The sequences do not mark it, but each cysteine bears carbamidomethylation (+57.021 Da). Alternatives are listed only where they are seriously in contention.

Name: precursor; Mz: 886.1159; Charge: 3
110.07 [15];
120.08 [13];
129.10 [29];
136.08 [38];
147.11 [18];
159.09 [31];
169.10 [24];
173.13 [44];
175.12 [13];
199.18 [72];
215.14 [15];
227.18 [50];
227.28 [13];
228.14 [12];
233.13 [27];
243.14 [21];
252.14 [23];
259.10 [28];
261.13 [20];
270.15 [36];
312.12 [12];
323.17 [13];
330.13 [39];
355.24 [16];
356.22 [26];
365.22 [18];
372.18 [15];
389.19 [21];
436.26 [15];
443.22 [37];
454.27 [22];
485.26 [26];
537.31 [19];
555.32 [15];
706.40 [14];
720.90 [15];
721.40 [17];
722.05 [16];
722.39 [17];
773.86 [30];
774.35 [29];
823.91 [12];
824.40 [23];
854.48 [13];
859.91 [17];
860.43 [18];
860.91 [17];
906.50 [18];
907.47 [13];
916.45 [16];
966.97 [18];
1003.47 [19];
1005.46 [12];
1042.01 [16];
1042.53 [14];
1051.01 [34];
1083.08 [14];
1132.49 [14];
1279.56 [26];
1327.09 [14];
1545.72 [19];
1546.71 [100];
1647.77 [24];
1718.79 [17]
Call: IIEEAPATIATPAVFEHMEQ[Deamidated]CAVK
Assignment confidence: more likely than not
Identified fragments:
  110.07 imm(H)
  120.08 imm(F)
  129.10 y1-18
  147.11 y1
  199.18 a2
  227.18 b2
  252.14 internal PAT-18
  270.15 internal PAT
  312.12 internal EEA-18
  330.13 internal EEA
  356.22 b3
  372.18 internal IEE
  443.22 internal IEEA
  454.27 internal PATIA
  485.26 b4
  555.32 internal PATIAT
  706.40 b7-18
  773.86 y13^2
  824.40 y14^2
  859.91 y15^2
  916.45 y16^2
  966.97 y17^2
  1042.01 y19-18^2
  1051.01 y19^2
  1132.49 y9
  1279.56 y10
  1546.71 y13
  1647.77 y14
  1718.79 y15

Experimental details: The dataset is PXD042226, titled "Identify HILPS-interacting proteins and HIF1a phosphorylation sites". Species sampled: Homo sapiens. Recorded for this sample: material: RNA pull-down eluate; treatment: bait: biotinylated sense HILPS RNA. Digestion was done with trypsin. Acquisition: HCD on Q Exactive.